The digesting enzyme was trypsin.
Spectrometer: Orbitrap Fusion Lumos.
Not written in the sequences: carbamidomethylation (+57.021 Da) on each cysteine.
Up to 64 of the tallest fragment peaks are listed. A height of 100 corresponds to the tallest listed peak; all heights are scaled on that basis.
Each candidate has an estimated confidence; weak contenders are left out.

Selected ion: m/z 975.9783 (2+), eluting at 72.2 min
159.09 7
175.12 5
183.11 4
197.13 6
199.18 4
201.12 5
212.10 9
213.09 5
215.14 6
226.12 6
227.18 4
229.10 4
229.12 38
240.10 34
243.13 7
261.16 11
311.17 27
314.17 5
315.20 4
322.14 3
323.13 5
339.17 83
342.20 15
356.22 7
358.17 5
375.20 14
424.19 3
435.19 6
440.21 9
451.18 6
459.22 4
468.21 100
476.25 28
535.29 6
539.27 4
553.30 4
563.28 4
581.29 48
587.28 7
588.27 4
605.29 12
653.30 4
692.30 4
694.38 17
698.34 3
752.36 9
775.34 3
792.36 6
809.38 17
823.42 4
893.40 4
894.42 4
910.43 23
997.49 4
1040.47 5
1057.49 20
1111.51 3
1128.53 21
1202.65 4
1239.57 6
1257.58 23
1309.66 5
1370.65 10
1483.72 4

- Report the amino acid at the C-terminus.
  The residue is lysine (K).

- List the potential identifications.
    (pyro)-QQVELLEAFTGFETNNK, probability 99%

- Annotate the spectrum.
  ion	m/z
y2	261.16
y3	375.20
y4	476.25
y5	605.29
y6	752.36
y7	809.38
y8	910.43
y9	1057.49
y10	1128.53
y11	1257.58
y12	1370.65
b2	240.10
b3	339.17
b4	468.21
b5	581.29
b6	694.38
b7	823.42
y3-17	358.17
y4-17	459.22
y5-18	587.28
y5-17	588.27
y7-17	792.36
y8-17	893.40
y9-17	1040.47
y10-17	1111.51
y11-18	1239.57
b4-17	451.18
b5-18	563.28
a2	212.10
a3	311.17
a4	440.21
a5	553.30
LL-28 internal	199.18
VE-28 internal	201.12
EL-28 internal	215.14
LL internal	227.18
NN internal	229.10
VE internal	229.12
EL internal	243.13
LEA internal	314.17
VEL internal	342.20
ELL internal	356.22
TGFE internal	435.19

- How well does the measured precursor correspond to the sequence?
  The theoretical m/z is 975.9758, which gives an error of +2.5 ppm.

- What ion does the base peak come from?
  The ion b4 gives the peak at m/z 468.21; it corresponds to the first 4 residues (QQVE), charge 1+.